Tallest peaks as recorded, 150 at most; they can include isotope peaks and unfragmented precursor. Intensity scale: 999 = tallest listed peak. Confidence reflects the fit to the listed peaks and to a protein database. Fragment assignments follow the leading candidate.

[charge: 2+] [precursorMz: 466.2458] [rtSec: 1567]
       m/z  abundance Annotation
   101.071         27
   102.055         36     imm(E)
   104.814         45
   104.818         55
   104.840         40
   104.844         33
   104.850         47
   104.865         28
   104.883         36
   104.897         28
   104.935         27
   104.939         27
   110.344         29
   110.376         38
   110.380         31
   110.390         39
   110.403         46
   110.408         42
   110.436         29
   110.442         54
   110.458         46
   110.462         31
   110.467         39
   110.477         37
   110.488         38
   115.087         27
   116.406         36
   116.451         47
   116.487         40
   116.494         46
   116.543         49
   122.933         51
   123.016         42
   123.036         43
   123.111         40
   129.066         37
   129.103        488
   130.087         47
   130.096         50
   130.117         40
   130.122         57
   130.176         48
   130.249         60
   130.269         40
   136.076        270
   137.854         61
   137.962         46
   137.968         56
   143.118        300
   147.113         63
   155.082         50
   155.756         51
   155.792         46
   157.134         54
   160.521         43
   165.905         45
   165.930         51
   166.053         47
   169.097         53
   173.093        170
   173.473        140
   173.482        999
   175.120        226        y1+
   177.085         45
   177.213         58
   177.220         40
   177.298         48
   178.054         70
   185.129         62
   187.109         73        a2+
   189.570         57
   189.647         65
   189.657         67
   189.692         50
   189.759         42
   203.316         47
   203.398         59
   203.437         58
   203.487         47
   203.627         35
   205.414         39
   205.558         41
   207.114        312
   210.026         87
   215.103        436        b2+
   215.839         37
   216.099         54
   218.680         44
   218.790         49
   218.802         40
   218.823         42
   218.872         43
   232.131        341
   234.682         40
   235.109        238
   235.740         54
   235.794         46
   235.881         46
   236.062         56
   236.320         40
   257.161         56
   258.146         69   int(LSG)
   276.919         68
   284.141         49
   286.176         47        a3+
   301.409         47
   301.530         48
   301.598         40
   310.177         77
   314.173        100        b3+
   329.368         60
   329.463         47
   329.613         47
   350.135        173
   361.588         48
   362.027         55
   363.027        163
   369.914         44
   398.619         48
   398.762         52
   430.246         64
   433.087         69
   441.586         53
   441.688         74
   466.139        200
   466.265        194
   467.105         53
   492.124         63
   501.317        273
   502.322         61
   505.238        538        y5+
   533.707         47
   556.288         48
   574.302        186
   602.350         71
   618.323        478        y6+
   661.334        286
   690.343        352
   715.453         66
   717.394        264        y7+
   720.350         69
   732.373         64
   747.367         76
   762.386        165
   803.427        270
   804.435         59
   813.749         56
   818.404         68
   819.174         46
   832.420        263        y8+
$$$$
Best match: VDVLSGGER (confidence 99%)
Modifications: none | Chemical formula: C38H66N12O15 | Monoisotopic mass: 930.4771 Da | Cleavages seen: 5 of 8 | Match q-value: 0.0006 | Protein match: Energy-dependent translational throttle protein EttA (ettA, Q728L7) | Protein's organism: Nitratidesulfovibrio vulgaris | Precursor neutral mass: 930.477 Da | Residues whose order the peaks leave open: S5-E8

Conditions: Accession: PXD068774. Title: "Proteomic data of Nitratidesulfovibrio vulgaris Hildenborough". Biological source: Nitratidesulfovibrio vulgaris str. Hildenborough. The study examines how the sulfonamide antibiotic sulfamethoxazole (SMX) affects the physiology and proteome of the sulfate-reducing bacterium Nitratidesulfovibrio vulgaris Hildenborough, which transforms SMX anaerobically. Triplicate cultures grown on hydrogen plus acetate with sulfate, with or without 100 µM SMX, and SMX cultures grown with lactate and sulfate were harvested in stationary phase for label-free shotgun proteomics. Sample details: strain: Hildenborough DSM 644; material: whole cell pellet; treatment: no sulfamethoxazole; dose: 0 µM; medium: hydrogen, acetate, sulfate; time: day 31, late stationary phase; extract: tryptic digest of crude extract. Proteolysis was carried out with trypsin. The mass spectrometer used was Orbitrap Fusion, with HCD as the fragmentation method.